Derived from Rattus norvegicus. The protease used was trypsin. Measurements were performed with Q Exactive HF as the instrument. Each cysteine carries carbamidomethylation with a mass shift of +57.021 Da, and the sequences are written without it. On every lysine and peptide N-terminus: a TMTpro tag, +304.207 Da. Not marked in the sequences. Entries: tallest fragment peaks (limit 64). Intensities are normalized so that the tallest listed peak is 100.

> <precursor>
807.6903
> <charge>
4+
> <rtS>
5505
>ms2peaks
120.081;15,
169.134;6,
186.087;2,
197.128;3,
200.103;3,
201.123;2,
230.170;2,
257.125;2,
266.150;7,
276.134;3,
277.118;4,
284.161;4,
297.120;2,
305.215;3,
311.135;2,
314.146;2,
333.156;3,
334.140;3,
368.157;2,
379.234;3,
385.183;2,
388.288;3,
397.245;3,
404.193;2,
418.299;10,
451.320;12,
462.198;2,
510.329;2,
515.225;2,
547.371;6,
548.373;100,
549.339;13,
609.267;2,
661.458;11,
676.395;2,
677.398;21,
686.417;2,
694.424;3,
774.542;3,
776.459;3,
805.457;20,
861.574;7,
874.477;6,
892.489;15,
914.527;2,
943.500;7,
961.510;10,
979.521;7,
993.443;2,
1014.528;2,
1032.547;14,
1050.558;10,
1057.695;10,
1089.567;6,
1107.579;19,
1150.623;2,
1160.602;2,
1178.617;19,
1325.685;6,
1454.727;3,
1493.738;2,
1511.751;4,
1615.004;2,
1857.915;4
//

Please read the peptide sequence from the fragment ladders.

A neutral mass of 3226.732 Da follows from the precursor at m/z 807.6903 with charge 4+.

Reading from the C-terminal end, the y series starts at water plus a proton (19.018):
y1 451.320: +432.302 = K(+304.21)
y2 548.373: +97.053 = P
y3 661.458: +113.085 = L/I
y4 774.542: +113.084 = L/I
y5 861.574: +87.032 = S
y7 1057.695: +196.121 = perhaps P + V (order unknown)
Interval from the last y ion to the full peptide (MH+): 2170.04 = an unread stretch

b series, reading in from the N-terminus, initial value a proton (1.007):
b1 418.299: +417.292 = L/I with the terminal +304.21
b2 549.339: +131.040 = M
b3 677.398: +128.059 = Q
b4 805.457: +128.059 = Q
b5 892.489: +87.032 = S
b6 979.521: +87.032 = S
b7 1050.558: +71.037 = A
b8 1107.579: +57.021 = G
b9 1178.617: +71.038 = A
b10 1325.685: +147.068 = F
b11 1454.727: +129.042 = E
b12 1511.751: +57.024 = G
b(n) 1857.915: +346.164 = an unread stretch

b 1857.915 plus y 1057.695 differs from the neutral mass plus two protons by 313.14 = an unread stretch

These singly charged ions give only part of the sequence: LMQQSSAGAFEG[346.164][313.14][196.121]SLLPK. Any L could be I.

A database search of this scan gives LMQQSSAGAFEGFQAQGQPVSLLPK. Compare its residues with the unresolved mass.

FQA weighs 346.164, for the gap of 346.164.
QGQ weighs 313.139, for the gap of 313.14.
PV weighs 196.121, for the gap of 196.121.
Peptide mass: 3226.731 Da (calculated).

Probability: 0.99
Ion assignments:
* 120.081 = immonium F
* 169.134 = internal-PV-CO
* 186.087 = internal-QG
* 197.128 = internal-PV
* 200.103 = internal-QA
* 201.123 = internal-SL
* 257.125 = internal-QQ
* 266.150 = internal-PVS-H2O
* 276.134 = internal-FQ
* 277.118 = internal-FE
* 284.161 = internal-PVS
* 305.215 = intact tag
* 314.146 = internal-QGQ
* 333.156 = internal-GFQ
* 334.140 = internal-FEG
* 385.183 = internal-QAQG
* 397.245 = internal-PVSL
* 404.193 = internal-GFQA
* 418.299 = b1
* 451.320 = y1
* 462.198 = internal-EGFQ
* 510.329 = internal-PVSLL
* 548.373 = y2
* 549.339 = b2
* 661.458 = y3
* 677.398 = b3
* 774.542 = y4
* 776.459 = y12-H2O 2+
* 805.457 = b4
* 861.574 = y5
* 874.477 = b5-H2O
* 892.489 = b5
* 961.510 = b6-H2O
* 979.521 = b6
* 1032.547 = b7-H2O
* 1050.558 = b7
* 1057.695 = y7
* 1089.567 = b8-H2O
* 1107.579 = b8
* 1150.623 = a9
* 1160.602 = b9-H2O
* 1178.617 = b9
* 1325.685 = b10
* 1454.727 = b11
* 1493.738 = b12-H2O
* 1511.751 = b12
* 1857.915 = b15